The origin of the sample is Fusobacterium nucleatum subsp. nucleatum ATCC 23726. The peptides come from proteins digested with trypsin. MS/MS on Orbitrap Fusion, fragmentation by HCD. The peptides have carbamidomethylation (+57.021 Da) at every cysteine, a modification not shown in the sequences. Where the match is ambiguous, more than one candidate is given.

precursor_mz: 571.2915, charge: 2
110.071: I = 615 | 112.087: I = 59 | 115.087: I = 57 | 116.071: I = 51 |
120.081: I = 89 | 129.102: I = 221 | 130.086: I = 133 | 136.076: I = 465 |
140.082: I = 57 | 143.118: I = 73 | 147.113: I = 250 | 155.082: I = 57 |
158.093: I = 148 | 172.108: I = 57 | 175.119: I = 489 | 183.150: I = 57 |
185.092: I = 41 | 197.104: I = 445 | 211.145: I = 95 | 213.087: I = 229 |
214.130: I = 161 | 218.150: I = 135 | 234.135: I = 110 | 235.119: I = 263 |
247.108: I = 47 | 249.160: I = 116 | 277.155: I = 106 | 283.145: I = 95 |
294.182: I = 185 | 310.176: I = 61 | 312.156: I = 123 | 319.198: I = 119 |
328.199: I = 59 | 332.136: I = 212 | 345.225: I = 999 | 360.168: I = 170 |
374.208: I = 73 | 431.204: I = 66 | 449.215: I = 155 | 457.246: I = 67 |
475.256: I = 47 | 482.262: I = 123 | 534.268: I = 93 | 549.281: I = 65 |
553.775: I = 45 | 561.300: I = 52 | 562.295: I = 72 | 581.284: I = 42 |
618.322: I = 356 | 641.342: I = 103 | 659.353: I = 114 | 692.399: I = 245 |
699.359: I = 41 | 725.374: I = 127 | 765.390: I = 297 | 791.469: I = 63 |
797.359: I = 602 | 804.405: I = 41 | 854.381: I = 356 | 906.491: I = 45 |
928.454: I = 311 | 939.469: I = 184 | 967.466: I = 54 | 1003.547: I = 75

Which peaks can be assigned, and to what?
175.119 → y(1)
345.225 → y(3)
561.300 → y(5)
618.322 → y(6)
765.390 → y(7)
928.454 → y(8)
214.130 → b(2)
581.284 → b(5)
797.359 → b(7)
854.381 → b(8)
967.466 → b(9)
158.093 → y(1)-17
328.199 → y(3)-17
534.268 → y(9)-17^2
197.104 → b(2)-17
360.168 → b(3)-17
939.469 → a(9)
112.087 → Imm-R-17
120.081 → Imm-F
136.076 → Imm-Y

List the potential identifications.
- GRYFGTDGIR: 99%
Likely co-fragmented peptide: HPDVPIYTAK, charge 2, m/z 570.81; its peaks: y(1) 147.113, y(2) 218.150, b(2) 235.119, y(3) 319.198, b(4) 449.215, y(4) 482.262, b(6) 659.353, y(6) 692.399, y(7) 791.469, y(8) 906.491, y(9) 1003.547